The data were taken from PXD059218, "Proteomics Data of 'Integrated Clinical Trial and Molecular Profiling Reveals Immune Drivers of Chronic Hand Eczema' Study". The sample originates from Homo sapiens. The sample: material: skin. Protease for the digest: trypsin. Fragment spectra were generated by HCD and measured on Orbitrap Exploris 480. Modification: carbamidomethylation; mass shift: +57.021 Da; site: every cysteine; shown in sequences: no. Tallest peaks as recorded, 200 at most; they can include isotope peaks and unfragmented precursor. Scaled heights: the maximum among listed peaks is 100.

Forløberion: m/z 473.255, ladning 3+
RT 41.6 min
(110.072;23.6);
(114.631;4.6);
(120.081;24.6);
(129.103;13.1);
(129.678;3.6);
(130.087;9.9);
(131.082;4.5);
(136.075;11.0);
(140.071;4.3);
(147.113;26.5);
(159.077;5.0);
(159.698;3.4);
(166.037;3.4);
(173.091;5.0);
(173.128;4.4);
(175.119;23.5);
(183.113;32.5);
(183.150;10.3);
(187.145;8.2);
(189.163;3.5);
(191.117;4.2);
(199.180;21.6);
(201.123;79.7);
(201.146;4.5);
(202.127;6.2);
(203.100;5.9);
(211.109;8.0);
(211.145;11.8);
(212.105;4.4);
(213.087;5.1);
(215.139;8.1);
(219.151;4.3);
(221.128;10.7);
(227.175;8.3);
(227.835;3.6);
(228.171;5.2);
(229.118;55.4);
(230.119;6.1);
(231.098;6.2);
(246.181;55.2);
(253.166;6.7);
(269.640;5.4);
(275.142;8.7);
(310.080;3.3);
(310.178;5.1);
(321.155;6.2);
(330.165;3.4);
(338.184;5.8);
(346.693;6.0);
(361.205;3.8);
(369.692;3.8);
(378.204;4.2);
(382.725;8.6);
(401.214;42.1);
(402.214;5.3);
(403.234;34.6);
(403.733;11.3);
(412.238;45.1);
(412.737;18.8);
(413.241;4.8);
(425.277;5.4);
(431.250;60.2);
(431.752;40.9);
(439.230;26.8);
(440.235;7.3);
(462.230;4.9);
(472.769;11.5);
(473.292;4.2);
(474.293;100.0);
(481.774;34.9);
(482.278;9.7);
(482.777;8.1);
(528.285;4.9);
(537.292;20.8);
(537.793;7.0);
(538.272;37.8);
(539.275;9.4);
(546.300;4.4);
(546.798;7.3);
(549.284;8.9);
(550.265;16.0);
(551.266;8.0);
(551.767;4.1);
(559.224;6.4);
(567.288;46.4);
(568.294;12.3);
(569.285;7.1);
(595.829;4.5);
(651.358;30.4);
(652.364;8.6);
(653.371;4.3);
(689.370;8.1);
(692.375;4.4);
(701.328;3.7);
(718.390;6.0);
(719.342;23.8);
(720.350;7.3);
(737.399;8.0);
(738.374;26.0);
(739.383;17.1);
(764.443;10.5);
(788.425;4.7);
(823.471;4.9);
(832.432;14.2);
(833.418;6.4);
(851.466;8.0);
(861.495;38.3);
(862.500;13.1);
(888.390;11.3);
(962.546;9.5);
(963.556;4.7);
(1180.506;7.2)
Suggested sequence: unassigned
Neutral mass: 1416.743 Da